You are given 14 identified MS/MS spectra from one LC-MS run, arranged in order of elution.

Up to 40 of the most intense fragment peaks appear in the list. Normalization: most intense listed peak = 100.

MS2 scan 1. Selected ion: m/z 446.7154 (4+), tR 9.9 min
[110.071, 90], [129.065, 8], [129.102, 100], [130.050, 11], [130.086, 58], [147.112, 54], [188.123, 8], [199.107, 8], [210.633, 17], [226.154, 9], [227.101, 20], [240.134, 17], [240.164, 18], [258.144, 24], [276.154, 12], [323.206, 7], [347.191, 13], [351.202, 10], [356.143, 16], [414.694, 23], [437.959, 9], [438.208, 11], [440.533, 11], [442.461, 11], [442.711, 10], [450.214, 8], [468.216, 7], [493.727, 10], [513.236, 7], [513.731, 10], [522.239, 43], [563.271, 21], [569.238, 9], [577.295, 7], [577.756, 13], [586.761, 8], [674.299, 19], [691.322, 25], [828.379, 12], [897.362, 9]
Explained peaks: y1 at 147.112, y2 at 276.154, y3 at 347.191, y5 at 563.271, y6 at 691.322, y7 at 828.379, y7^2 at 414.694, y8^2 at 450.214, y9^2 at 493.727, y10^2 at 522.239, y11^2 at 586.761, b2^2 at 129.102, y1-17 at 130.086, y2-18 at 258.144, y6-17 at 674.299, y10-18^2 at 513.236, y10-17^2 at 513.731, y11-18^2 at 577.756, prec-17^4 at 442.461, internal PE-28 at 199.107, internal KP at 226.154, internal PE at 227.101, internal PEE at 356.143, immonium H at 110.071, prec-17^4 M+1 at 442.711
Best hit: KKPEEEGSAHQDTAEK (confident)
Mods: none
Stretches of unproven order: P3-E5, D12-T13

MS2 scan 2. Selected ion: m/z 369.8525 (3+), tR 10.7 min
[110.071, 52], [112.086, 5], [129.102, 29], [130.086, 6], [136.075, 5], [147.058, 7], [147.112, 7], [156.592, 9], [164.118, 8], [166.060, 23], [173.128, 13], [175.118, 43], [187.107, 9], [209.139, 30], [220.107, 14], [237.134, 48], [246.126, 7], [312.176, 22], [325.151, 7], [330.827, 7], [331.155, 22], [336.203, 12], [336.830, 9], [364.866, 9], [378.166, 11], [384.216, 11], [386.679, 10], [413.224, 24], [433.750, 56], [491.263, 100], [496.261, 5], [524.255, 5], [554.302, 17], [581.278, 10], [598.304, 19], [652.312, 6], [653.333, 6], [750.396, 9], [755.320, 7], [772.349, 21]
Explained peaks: y1 at 175.118, y2 at 312.176, y2^2 at 156.592, y3 at 413.224, y5 at 598.304, y6 at 772.349, y6^2 at 386.679, y8^3 at 336.830, b2 at 237.134, b3 at 336.203, y4-17 at 524.255, y5-17 at 581.278, y6-17 at 755.320, y6-17^2 at 378.166, a2 at 209.139, immonium H at 110.071, immonium R-17 at 112.086
Best hit: VHVC[+71.0371]GQTHR (probable)

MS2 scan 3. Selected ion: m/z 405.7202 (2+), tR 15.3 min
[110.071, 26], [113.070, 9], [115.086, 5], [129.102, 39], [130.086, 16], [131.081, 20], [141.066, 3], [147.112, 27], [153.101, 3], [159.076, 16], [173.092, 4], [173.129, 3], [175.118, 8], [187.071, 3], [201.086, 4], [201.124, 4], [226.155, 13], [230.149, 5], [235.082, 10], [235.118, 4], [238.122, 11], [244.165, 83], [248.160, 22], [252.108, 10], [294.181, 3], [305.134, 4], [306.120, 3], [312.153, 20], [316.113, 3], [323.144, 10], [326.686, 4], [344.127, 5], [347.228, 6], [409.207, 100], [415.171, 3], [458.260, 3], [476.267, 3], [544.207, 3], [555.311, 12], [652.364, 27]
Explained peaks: y1 at 147.112, y2 at 244.165, y4 at 458.260, y5 at 555.311, y6 at 652.364, y6^2 at 326.686, b2 at 159.076, y1-18 at 129.102, y1-17 at 130.086, y2-18 at 226.155, b2-18 at 141.066, a2 at 131.081, internal PPV at 294.181, internal PVD at 312.153, internal PPVD at 409.207
Best hit: GTPPVDPK (confident)
Mods: none
Stretches of unproven order: G1-T2, V5-D6

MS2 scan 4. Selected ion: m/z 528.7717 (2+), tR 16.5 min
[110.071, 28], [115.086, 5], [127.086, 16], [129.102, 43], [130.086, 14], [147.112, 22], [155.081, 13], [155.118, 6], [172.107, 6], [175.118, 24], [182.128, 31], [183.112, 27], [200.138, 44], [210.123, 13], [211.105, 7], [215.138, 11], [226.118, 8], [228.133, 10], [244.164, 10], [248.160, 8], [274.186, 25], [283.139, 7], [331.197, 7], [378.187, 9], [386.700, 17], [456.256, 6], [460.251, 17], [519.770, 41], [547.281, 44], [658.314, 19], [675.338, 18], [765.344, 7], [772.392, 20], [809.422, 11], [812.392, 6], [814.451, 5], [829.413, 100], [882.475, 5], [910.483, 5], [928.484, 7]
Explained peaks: y1 at 175.118, y2 at 274.186, y4 at 460.251, y5 at 547.281, y6 at 675.338, y7 at 772.392, y7^2 at 386.700, y8 at 829.413, y9 at 928.484, b2 at 228.133, y6-17 at 658.314, y7-17^2 at 378.187, y8-17 at 812.392, b2-18 at 210.123, b2-17 at 211.105, b8-18 at 765.344, a2 at 200.138, prec-18^2 at 519.770, internal GP-28 at 127.086, internal GP at 155.081, internal PQ at 226.118, internal GPQ at 283.139
Best hit: QVGPQSGEVR (confident)
Mods: none
Stretches of unproven order: G7-E8

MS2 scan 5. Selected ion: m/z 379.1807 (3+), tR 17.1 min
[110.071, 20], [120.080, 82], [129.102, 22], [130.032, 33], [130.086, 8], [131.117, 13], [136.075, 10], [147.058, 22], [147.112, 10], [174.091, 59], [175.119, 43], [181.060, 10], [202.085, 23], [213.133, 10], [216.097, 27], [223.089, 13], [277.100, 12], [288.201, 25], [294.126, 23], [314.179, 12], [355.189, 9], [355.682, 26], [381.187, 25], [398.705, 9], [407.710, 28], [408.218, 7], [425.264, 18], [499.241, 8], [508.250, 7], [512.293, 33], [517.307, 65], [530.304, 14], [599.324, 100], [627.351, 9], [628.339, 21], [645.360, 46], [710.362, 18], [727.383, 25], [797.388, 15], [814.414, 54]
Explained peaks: y1 at 175.119, y2 at 288.201, y3 at 425.264, y3^2 at 213.133, y4 at 512.293, y5 at 599.324, y6 at 727.383, y7 at 814.414, y7^2 at 407.710, y6-17 at 710.362, y6-18^2 at 355.189, y6-17^2 at 355.682, y7-17 at 797.388, y7-18^2 at 398.705, a1 at 147.058, a2 at 294.126, internal SQ at 216.097, immonium H at 110.071, immonium F at 120.080
Best hit: C[+71.0371]FSQSSHLR (probable)

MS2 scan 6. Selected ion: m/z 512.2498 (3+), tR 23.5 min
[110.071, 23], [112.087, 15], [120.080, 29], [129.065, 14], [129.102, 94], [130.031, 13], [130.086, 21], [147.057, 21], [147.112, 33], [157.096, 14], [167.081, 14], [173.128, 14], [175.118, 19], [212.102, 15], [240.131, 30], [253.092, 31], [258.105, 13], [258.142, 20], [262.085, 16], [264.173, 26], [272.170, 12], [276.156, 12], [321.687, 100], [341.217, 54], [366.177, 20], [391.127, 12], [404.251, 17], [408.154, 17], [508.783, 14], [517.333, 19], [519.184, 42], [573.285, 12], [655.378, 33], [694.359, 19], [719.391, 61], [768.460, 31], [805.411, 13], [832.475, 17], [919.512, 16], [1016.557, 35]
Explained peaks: y1 at 147.112, y2 at 276.156, y3 at 404.251, y4 at 517.333, y6 at 719.391, y7 at 832.475, y8 at 919.512, y9 at 1016.557, y9^2 at 508.783, b2 at 262.085, b3 at 391.127, b4 at 519.184, y1-18 at 129.102, y1-17 at 130.086, y2-18 at 258.142, a1 at 147.057
Best hit: C[+71.0371]SEQPSISDIKEK (probable)

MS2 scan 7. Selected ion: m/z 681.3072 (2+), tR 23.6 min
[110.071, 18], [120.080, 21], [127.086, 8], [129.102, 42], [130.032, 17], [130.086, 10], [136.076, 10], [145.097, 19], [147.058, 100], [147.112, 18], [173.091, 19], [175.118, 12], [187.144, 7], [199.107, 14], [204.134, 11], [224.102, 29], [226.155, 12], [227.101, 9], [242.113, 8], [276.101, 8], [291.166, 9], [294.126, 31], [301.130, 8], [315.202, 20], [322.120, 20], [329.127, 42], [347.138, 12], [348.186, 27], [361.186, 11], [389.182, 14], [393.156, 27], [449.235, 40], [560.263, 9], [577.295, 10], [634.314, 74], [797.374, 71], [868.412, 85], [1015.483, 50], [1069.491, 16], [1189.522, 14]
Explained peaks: y1 at 147.112, y2 at 204.134, y3 at 291.166, y4 at 348.186, y5 at 449.235, y6 at 577.295, y7 at 634.314, y8 at 797.374, y9 at 868.412, y10 at 1015.483, y11 at 1189.522, b2 at 173.091, b3 at 347.138, y1-18 at 129.102, y1-17 at 130.086, y6-17 at 560.263, b3-18 at 329.127, a2 at 145.097, internal TC[+71.0371] at 276.101, internal C[+71.0371]F-28 at 294.126, internal C[+71.0371]F at 322.120, internal C[+71.0371]FA at 393.156, immonium F at 120.080, immonium Y at 136.076
Best hit: ATC[+71.0371]FAYGQTGSGK (probable)

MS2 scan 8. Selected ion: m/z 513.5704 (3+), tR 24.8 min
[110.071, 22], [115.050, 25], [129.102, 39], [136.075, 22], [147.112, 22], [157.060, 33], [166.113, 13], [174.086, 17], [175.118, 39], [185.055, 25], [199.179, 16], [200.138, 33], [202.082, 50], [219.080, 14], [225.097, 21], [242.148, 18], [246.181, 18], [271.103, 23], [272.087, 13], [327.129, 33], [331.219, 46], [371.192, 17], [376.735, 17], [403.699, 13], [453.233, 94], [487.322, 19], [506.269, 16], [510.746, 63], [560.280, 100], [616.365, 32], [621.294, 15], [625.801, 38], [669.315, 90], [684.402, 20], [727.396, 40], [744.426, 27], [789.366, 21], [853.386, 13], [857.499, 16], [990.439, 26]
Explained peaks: y1 at 175.118, y2 at 331.219, y2^2 at 166.113, y6^2 at 403.699, y7^2 at 453.233, y8^2 at 510.746, y9^2 at 560.280, y10^2 at 625.801, y11^2 at 669.315, b2 at 202.082, y6-17 at 789.366, b2-17 at 185.055, b3-18 at 271.103, b3-17 at 272.087, a2 at 174.086, internal SM at 219.080
Best hit: SNSMVDVC[+71.0371]SVDRR (probable)
Likely interfering peptide: KKVEAQLQELQVK/3 at m/z 514.30, with y1 at 147.112, y2 at 246.181, y4 at 487.322, y5 at 616.365, b6 at 684.402, y6 at 744.426

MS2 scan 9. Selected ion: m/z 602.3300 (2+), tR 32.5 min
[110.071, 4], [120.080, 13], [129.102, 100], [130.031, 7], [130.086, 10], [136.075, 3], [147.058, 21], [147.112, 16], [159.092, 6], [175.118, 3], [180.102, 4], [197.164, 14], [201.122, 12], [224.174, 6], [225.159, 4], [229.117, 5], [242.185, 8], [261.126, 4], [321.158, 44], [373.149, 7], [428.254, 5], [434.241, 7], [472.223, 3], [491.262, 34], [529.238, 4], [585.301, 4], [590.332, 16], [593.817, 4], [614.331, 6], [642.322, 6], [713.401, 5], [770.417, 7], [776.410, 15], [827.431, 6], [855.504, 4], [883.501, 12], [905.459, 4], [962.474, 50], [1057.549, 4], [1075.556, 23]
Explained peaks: y1 at 147.112, y2 at 321.158, y3 at 434.241, y4 at 491.262, y5 at 590.332, y6 at 776.410, y7 at 905.459, y8 at 962.474, y9 at 1075.556, b2 at 242.185, b4 at 428.254, b5 at 614.331, b6 at 713.401, b7 at 770.417, b8 at 883.501, b9 at 1057.549, y1-18 at 129.102, y1-17 at 130.086, b2-18 at 224.174, b2-17 at 225.159, a8 at 855.504, prec-17^2 at 593.817, internal GEW at 373.149, immonium W at 159.092
Best hit: KLGEWVGLC[+71.0371]K (probable)

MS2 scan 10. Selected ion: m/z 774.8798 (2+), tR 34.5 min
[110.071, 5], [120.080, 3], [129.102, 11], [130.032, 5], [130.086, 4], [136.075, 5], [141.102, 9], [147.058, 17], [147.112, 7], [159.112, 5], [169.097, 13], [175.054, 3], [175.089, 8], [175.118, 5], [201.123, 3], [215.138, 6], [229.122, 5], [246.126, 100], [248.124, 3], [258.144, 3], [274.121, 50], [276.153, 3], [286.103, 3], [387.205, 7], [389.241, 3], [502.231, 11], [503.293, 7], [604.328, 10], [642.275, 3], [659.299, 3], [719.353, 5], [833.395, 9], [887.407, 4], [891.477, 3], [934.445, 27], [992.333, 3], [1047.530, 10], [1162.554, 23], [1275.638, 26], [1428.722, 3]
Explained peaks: y1 at 147.112, y2 at 276.153, y3 at 389.241, y5 at 604.328, y6 at 719.353, y7 at 833.395, y8 at 934.445, y9 at 1047.530, y10 at 1162.554, y11 at 1275.638, b2 at 274.121, b3 at 387.205, b4 at 502.231, y1-18 at 129.102, y1-17 at 130.086, y2-18 at 258.144, a1 at 147.058, a2 at 246.126, internal IT at 215.138
Best hit: C[+71.0371]VIDITNDTNLEK (probable)

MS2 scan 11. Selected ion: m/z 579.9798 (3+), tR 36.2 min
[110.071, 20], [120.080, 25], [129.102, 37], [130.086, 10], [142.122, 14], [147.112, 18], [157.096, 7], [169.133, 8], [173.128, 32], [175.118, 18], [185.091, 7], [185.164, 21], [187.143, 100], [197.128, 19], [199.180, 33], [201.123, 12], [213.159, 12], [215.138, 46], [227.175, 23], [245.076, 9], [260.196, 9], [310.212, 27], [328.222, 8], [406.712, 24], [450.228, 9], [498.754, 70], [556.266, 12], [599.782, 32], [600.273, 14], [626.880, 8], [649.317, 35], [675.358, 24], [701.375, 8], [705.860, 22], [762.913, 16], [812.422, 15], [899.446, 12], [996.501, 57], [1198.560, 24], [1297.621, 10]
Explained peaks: y1 at 175.118, y5 at 675.358, y6 at 812.422, y6^2 at 406.712, y7 at 899.446, y7^2 at 450.228, y8 at 996.501, y8^2 at 498.754, y9^2 at 556.266, y10 at 1198.560, y10^2 at 599.782, y11 at 1297.621, y11^2 at 649.317, y12^2 at 705.860, b2 at 215.138, b3 at 328.222, b2-18 at 197.128, b3-18 at 310.212, a2 at 187.143, internal PS-28 at 157.096, internal PS at 185.091, internal IV-28 at 185.164, internal II-28 at 199.180, internal IV at 213.159, internal II at 227.175, immonium H at 110.071
Best hit: LTIIVSDPSHC[+71.0371]NVLR (probable)

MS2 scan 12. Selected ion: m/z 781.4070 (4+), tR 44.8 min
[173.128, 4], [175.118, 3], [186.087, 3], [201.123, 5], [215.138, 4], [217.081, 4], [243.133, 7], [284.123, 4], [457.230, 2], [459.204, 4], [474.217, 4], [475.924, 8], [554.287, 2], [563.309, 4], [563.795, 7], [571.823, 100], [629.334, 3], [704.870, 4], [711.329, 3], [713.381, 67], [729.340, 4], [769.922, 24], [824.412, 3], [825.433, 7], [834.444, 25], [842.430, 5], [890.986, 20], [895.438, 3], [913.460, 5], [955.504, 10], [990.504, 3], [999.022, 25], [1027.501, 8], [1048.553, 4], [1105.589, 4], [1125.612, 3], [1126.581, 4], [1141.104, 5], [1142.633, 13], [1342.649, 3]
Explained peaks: y1 at 175.118, y9 at 1142.633, y9^2 at 571.823, y10^2 at 629.334, y12^2 at 713.381, y12^3 at 475.924, y13^2 at 769.922, y14^2 at 834.444, y15^2 at 890.986, y16^2 at 955.504, y17^2 at 999.022, y18^2 at 1048.553, y20^2 at 1141.104, b2 at 201.123, b5 at 474.217, b8 at 729.340, b9 at 842.430, b10 at 913.460, b11 at 1027.501, b14 at 1342.649, y9-17 at 1125.612, y9-17^2 at 563.309, y12-17^2 at 704.870, y14-18^2 at 825.433, y17-17^2 at 990.504, b8-18 at 711.329, b9-18 at 824.412, a2 at 173.128, internal AN at 186.087, internal TL at 215.138, internal SE at 217.081, internal EL at 243.133, internal EGP at 284.123, internal SELE at 459.204
Best hit: LSSGEGPTLANVSELELPADPKWELSRAR (confident)
Mods: none
Stretches of unproven order: L1-S2, S3-E5, G6-T8, P18-A19, P21-A28

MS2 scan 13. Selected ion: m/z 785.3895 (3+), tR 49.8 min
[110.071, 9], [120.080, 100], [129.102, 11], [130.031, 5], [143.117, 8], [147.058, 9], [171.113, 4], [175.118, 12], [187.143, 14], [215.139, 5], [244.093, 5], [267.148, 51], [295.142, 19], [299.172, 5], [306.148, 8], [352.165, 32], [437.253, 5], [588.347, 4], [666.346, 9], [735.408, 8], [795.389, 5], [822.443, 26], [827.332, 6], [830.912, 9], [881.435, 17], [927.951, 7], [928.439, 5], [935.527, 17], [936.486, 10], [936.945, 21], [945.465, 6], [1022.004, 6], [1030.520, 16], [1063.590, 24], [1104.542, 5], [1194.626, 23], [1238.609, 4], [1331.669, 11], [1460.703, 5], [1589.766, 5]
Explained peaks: y1 at 175.118, y5 at 588.347, y6 at 735.408, y7 at 822.443, y8 at 935.527, y9 at 1063.590, y10 at 1194.626, y11 at 1331.669, y11^2 at 666.346, y12 at 1460.703, y13 at 1589.766, y13^2 at 795.389, y14^2 at 830.912, y15^2 at 881.435, y16^2 at 945.465, y18^2 at 1030.520, b2 at 295.142, b3 at 352.165, y16-17^2 at 936.945, y18-17^2 at 1022.004, a2 at 267.148, internal GL-28 at 143.117, internal GL at 171.113, internal GLQ at 299.172, immonium H at 110.071, immonium F at 120.080
Best hit: FFGLQTAEEHMQLSFTNVVR (confident)
Mods: none
Stretches of unproven order: T16-V19

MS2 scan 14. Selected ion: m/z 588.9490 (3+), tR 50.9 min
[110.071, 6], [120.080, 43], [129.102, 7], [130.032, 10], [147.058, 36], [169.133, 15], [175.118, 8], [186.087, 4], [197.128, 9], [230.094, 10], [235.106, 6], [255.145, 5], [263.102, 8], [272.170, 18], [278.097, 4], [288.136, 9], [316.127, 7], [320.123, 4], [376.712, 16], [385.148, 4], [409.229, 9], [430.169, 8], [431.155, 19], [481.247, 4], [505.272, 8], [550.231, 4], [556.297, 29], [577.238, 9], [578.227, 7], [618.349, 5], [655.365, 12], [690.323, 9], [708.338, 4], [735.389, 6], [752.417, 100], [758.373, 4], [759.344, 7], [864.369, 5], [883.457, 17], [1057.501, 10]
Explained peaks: y1 at 175.118, y2 at 272.170, y3 at 409.229, y4 at 556.297, y5 at 655.365, y6 at 752.417, y6^2 at 376.712, y7 at 883.457, y8 at 1057.501, b2 at 186.087, b6 at 708.338, y2-17 at 255.145, y6-17 at 735.389, b3-17 at 316.127, b4-18 at 430.169, b4-17 at 431.155, b5-18 at 577.238, b5-17 at 578.227, b6-18 at 690.323, b7-18 at 864.369, internal PV-28 at 169.133, internal PV at 197.128, internal FD-28 at 235.106, internal FD at 263.102, internal LC[+71.0371] at 288.136, internal GFD at 320.123, internal DFLC[+71.0371] at 550.231, immonium H at 110.071, immonium F at 120.080
Best hit: QGFDFLC[+71.0371]MPVFHPR (probable)

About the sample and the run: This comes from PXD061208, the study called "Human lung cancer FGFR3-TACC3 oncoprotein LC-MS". Sampled organism(s): Homo sapiens. The study looks for interaction partners that may mediate oncogenesis driven by the FGFR3-TACC3 fusion in lung cancer. FLAG immunoprecipitates from A549 cells expressing FGFR3 or one of two FGFR3-TACC3 fusion variants (FTS, FTL) were analysed by label-free quantitative proteomics. Experimental condition: strain: A549; material: cell lysate immunoprecipitate; genotype: FGFR3 overexpression; extract: anti-FLAG immunoprecipitation. The enzyme used for digestion was trypsin. Instrument used: Orbitrap Exploris 480. Fragmentation used: HCD.